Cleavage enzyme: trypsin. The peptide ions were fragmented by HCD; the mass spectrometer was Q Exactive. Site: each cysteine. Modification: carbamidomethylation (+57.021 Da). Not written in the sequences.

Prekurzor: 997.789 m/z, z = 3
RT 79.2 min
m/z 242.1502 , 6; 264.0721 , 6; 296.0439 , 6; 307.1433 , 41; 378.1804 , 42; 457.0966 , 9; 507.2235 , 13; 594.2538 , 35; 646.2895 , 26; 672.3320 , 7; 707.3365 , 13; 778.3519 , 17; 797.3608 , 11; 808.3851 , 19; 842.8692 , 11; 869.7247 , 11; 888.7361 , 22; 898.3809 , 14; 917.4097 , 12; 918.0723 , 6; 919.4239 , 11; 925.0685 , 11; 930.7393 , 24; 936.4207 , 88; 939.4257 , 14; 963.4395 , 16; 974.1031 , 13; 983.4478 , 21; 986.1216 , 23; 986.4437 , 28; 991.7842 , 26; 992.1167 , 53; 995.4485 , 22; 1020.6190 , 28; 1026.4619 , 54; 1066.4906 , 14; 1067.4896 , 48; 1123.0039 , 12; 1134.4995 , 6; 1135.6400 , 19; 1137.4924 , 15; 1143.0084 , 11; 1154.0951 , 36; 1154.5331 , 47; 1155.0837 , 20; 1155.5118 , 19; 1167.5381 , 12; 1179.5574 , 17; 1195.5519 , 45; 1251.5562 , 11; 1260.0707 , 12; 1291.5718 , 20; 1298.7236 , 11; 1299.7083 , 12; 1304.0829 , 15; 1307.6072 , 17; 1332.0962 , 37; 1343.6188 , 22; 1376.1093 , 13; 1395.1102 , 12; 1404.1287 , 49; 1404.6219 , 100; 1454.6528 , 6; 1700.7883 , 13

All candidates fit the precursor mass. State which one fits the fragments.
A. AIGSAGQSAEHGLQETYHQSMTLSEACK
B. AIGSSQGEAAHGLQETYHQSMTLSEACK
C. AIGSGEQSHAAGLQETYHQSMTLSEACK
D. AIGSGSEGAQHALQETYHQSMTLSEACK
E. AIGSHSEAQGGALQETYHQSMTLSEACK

Selected: D, AIGSGSEGAQHALQETYHQSMTLSEACK. b and y ion matches: 26 for A, 25 for B, 25 for C, 29 for D and 27 for E.

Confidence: 99%
Annotated peaks:
mz,ion
242.15,b3
307.14,y2
378.18,y3
507.22,y4
594.25,y5
646.29,y11++
707.34,y6
778.35,y13++
808.39,y7
842.87,y14++
898.38,y15-NH3++
917.41,y25+++
919.42,b18++
936.42,y26+++
939.43,y8
963.44,y16++
983.45,b19++
991.78,prec-H2O+++
992.12,prec-NH3+++
995.45,b11
1026.46,y9
1066.49,b12
1067.49,y18++
1123.00,y19-NH3++
1134.50,b22-NH3++
1137.49,y10-NH3
1143.01,b22++
1154.53,y10
1179.56,b13
1195.55,y21++
1251.56,y22-NH3++
1260.07,y22++
1291.57,y11
1307.61,b25++
1332.10,y24++
1395.11,y26-H2O++
1404.13,y26++
1404.62,y26++ M+1
1454.65,y12
1700.79,b17